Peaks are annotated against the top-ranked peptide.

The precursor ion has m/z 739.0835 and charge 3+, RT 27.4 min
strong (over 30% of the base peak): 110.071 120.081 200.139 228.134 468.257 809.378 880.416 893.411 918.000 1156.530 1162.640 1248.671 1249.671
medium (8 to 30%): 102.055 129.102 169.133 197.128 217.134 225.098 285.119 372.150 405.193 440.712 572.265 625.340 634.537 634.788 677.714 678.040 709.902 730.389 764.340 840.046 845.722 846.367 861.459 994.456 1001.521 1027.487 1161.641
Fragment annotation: y13²⁺ = 709.902, y16²⁺ +SDT = 861.459, y17²⁺ +I = 918.000, y1-H2O = 129.102, Imm-F = 120.081
Top candidate: IAPVISDTPVNVSFKVTKDGK
Estimated confidence: toss-up
Measured neutral mass: 2214.229 Da
Looks chimeric with: RPVDPEDAFEPFGWEKNNDSHSAATPSHSISHE (5+, m/z 738.94): y2 = 285.119, y3 = 372.150, b4 = 468.257, y5 = 572.265, b7 = 809.378, b8 = 880.416, y8 = 893.411, y9 = 994.456, b9 = 1027.487, b10 = 1156.530

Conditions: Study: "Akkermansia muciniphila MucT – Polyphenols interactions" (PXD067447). Sample: Akkermansia muciniphila ATCC BAA-835. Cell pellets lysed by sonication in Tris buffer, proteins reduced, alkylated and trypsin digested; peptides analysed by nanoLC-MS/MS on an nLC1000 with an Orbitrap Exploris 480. Sample conditions: strain: MucT (ATCC BAA-835); material: cells; medium: basal medium; treatment: vehicle control; time: 21 h. Digestion was done with trypsin. Spectra from Orbitrap Exploris 480, fragmentation method HCD.